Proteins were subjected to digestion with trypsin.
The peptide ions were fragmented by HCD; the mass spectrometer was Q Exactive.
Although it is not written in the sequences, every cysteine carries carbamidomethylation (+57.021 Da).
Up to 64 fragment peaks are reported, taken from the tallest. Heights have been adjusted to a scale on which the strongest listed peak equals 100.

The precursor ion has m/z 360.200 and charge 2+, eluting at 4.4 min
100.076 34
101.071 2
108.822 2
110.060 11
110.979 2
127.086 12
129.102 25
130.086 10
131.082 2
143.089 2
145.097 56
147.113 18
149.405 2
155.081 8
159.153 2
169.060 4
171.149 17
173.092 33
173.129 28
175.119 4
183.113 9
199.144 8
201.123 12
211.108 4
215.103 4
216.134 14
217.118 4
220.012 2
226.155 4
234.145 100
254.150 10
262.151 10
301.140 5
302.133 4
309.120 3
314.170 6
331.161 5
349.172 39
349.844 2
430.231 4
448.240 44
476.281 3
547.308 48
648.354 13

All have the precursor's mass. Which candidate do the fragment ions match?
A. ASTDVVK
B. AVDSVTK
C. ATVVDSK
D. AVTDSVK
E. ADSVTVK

It is C, ATVVDSK. A count of matched b and y ions gives 2 for A, 2 for B, 7 for C, 3 for D and 2 for E.

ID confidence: 0.99
Ion assignments: y1-H2O = 129.102; y1-NH3 = 130.086; a2 = 145.097; y1 = 147.113; b2-H2O = 155.081; internal VV-CO = 171.149; b2 = 173.092; internal TV-CO = 173.129; internal TV-H2O = 183.113; internal VV = 199.144; internal TV = 201.123; internal VD = 215.103; y2-H2O = 216.134; y2-NH3 = 217.118; y2 = 234.145; b3-H2O = 254.150; internal VDS = 302.133; internal VVD = 314.170; y3-H2O = 331.161; y3 = 349.172; y4-H2O = 430.231; y4 = 448.240; y5 = 547.308; y6 = 648.354